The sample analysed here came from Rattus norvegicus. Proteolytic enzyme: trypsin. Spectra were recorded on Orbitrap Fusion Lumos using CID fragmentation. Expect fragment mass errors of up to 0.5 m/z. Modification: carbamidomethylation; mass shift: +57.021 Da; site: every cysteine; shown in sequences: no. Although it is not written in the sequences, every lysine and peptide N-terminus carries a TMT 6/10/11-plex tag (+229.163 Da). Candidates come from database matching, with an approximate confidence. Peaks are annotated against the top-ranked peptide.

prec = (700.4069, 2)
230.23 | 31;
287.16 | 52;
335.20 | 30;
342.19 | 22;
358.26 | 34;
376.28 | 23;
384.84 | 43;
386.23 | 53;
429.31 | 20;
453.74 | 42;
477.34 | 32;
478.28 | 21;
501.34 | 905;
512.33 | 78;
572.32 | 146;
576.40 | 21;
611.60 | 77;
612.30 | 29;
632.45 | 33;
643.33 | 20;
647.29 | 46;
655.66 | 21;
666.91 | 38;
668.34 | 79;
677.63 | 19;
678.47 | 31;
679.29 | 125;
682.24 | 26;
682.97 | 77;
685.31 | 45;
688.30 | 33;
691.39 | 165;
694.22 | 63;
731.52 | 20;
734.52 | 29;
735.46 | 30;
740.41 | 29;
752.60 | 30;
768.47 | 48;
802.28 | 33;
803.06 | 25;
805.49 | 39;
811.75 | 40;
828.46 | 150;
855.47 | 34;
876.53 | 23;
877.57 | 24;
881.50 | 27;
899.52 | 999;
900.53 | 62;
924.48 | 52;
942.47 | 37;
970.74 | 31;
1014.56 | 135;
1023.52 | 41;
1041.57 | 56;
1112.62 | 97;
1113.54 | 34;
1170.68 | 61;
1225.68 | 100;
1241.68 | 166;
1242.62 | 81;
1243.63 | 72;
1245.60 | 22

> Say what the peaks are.
y6 at 632.45; y7 at 731.52; y8 at 828.46; y9 at 899.52; y10 at 1014.56; b1 at 287.16; b2 at 386.23; b3 at 501.34; b4 at 572.32; b6 at 768.47; b7 at 855.47; b8 at 942.47; b9 at 1041.57; b10 at 1112.62; b11 at 1225.68; y3-NH3 at 342.19; y9-H2O at 881.50; b8-H2O at 924.48; b9-H2O at 1023.52; a2 at 358.26; a6 at 740.41; p-H2O²⁺ at 691.39; y9+i at 900.53

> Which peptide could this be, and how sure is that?
GVDAPVSSVALR
How sure: 0.99
Other candidates: none